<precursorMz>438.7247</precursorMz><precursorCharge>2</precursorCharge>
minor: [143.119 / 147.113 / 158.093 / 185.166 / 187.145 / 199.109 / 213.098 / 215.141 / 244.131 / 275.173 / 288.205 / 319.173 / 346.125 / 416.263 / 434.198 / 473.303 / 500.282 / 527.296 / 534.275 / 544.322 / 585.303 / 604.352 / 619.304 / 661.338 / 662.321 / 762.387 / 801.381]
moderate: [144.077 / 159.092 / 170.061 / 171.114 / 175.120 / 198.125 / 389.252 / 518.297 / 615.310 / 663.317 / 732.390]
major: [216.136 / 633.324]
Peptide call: (cam)-SVDETLR
Match confidence: 0.85
Alternatives: other (prob. 0.15)
PTMs: carbamidomethylation on the N-terminus
Molecular formula: C35H61N11O15
Share of listed intensity explained: 65%
Bond coverage: 6 of 6
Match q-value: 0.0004
Precursor neutral mass: 875.435 Da
Residues whose order the peaks leave open: none
Fragment matches:
y1-NH3	158.093
y1	175.120
int(TL-CO)	187.145
int(TL)	215.141
a2	216.136
b2	244.131
y2	288.205
int(DET)	346.125
y3	389.252
y4-H2O	500.282
y4	518.297
y5-H2O	615.310
y5	633.324
y6	732.390

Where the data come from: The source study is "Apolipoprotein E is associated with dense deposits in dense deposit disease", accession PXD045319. Organism: Homo sapiens. Experimental condition: material: laser-microdissected glomeruli (FFPE kidney biopsy); clinical group: dense deposit disease. Digestion protease: trypsin.